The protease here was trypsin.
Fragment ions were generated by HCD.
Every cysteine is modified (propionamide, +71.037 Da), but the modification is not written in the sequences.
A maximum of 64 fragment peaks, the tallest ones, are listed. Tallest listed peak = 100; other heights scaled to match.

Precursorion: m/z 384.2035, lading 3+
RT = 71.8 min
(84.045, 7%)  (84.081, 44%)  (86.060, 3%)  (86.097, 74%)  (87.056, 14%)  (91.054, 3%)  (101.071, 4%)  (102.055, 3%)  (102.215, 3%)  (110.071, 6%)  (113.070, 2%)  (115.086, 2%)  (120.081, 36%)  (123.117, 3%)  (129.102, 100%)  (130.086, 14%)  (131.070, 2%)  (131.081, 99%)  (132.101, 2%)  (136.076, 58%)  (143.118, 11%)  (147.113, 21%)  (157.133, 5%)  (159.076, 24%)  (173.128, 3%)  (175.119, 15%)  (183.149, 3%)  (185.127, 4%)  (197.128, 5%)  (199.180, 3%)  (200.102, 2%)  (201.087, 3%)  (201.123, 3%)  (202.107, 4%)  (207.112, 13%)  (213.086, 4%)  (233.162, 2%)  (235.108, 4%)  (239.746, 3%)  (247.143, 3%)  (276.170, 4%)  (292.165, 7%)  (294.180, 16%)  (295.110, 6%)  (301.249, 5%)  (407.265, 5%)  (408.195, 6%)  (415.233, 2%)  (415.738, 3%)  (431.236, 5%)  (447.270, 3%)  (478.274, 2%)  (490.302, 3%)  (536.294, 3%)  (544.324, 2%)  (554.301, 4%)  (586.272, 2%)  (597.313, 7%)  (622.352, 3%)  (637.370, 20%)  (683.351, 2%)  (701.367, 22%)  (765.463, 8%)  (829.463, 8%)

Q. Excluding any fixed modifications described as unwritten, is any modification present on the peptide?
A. Yes, it has oxidation on M6.

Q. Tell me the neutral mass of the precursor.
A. 1149.589 Da, where the mass equals 3 times (m/z − 1.00728).

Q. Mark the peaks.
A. y1 147.113, y2 294.180, y3 407.265, y4 554.301, y5 701.367, y6 829.463, y6++ 415.233, b2 159.076, y1-H2O 129.102, y1-NH3 130.086, y2-H2O 276.170, y4-CH4SO 490.302, y5-CH4SO 637.370, y6-CH4SO 765.463, a2 131.081, internal AY-CO 207.112, internal AY 235.108, internal YK 292.165, internal FM(ox) 295.110, internal FM(ox)I 408.195, internal YKFM(ox) 586.272, immonium K-NH3 84.081, immonium L/I 86.097, immonium F 120.081, immonium Y 136.076

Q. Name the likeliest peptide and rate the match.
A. SAYKFM(ox)IFK, 99%

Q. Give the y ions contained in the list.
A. y1, y2, y3, y4, y5 and y6.

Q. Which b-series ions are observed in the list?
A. b2.